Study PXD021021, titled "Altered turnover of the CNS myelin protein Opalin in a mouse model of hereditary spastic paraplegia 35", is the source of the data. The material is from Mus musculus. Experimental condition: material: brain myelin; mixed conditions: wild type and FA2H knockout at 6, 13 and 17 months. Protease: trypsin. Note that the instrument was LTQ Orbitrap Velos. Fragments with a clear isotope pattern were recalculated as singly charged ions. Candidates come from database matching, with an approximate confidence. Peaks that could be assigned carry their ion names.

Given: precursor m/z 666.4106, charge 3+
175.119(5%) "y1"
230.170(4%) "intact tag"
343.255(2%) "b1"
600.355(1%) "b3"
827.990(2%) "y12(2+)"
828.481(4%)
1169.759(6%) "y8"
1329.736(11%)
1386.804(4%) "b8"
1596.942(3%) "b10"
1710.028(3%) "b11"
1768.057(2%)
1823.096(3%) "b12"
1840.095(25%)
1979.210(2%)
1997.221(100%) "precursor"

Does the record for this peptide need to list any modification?
Yes, it bears a TMT 6/10/11-plex tag on the N-terminus and a TMT 6/10/11-plex tag on K6.

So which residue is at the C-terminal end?
Arginine [R].

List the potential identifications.
(+229.16)-LQELDK(+229.16)SNPILLR
Reliability: very strong
Next best: none

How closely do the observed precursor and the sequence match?
The calculated m/z equals 666.4102; accordingly, the error equals +0.7 ppm.

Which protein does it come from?
Glutamate carboxypeptidase 2 (Folh1, O35409), residues 652 to 664.

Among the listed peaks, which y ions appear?
y1, y8 and y12.

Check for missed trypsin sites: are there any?
1, on the C-terminal side of K6.